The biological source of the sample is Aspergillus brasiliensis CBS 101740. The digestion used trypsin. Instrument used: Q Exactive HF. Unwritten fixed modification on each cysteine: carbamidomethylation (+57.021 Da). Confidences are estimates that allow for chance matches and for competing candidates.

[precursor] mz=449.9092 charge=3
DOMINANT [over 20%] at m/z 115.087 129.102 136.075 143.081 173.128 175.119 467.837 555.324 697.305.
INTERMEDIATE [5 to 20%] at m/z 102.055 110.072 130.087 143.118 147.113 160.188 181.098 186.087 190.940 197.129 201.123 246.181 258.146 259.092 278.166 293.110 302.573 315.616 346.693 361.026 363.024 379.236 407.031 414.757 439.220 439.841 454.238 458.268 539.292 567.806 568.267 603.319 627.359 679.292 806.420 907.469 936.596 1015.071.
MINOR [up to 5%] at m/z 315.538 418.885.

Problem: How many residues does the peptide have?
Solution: A total of 15 residues.

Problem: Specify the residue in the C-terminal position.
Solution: R = arginine.

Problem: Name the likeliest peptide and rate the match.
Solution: {"AAAGGLTGGHPPSVR": 0.99}

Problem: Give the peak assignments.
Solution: 110.072 immonium H; 115.087 a2; 143.081 b2; 175.119 y1; 186.087 int AGG; 278.166 y5²⁺; 346.693 y6²⁺; 454.238 y9²⁺; 458.268 y4; 539.292 y11²⁺; 555.324 y5; 567.806 y12²⁺; 603.319 y13²⁺; 806.420 y8; 907.469 y9

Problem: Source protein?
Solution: Uncharacterized protein (ASPBRDRAFT_207452, A0A1L9UKI8), residues 2 to 16.

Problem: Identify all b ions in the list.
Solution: b2.

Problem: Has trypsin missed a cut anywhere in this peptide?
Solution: None were missed.

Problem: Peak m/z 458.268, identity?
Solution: m/z 458.268 = y4; the last 4 residues (PSVR), charge 1+.